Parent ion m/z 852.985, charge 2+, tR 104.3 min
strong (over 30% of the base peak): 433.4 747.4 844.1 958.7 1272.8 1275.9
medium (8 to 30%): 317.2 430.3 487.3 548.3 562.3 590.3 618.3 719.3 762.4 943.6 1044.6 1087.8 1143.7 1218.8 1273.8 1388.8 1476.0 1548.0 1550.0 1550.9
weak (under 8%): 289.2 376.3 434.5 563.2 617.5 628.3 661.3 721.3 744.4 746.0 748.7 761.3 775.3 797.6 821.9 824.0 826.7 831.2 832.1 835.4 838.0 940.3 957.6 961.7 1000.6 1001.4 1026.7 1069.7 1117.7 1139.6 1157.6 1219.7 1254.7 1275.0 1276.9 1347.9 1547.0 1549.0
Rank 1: (tmt)-SIGMEPVTIDGK(tmt) - confident, 99%
Elemental formula: C69[13C]8H131N15[15N]2O23S; Matched intensity: 79%; Backbone bonds with an ion: 10 of 11; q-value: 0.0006; Protein match: Glucosamine-6-phosphate deaminase (PAPYR_5649, A0ABQ8UHG3); Protein positions: 148-159; Organism: Paratrimastix pyriformis; Order not shown by the fragments: P6-V7
Peaks accounted for:
mz,ion
376.3,y1
433.4,y2
548.3,y3
661.3,y4
762.4,y5
958.7,y7
1087.8,y8
1218.8,y9
1275.9,y10
1388.8,y11
317.2,b1
430.3,b2
487.3,b3
618.3,b4
747.4,b5
943.6,b7
1044.6,b8
1157.6,b9
1272.8,b10
744.4,y5-H2O
1069.7,y8-H2O
1026.7,b8-H2O
1139.6,b9-H2O
1254.7,b10-H2O
289.2,a1
590.3,a4
719.3,a5
844.1,parent-H2O++
434.5,y2 13C
1219.7,y9 13C
1273.8,b10 13C
1276.9,y10 13C

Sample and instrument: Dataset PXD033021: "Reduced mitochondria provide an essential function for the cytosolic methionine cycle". The sample comes from Paratrimastix pyriformis. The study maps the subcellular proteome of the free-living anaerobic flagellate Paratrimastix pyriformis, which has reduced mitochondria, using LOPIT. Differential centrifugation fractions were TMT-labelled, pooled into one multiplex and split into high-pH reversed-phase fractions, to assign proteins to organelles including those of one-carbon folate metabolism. The sample: material: cells; tmt channels: differential centrifugation subcellular fractions (LOPIT). Protein digestion was performed with trypsin. The mass spectrometer used was Orbitrap Fusion, with CID as the fragmentation method. MS2 resolution: low (0.5 m/z tolerance).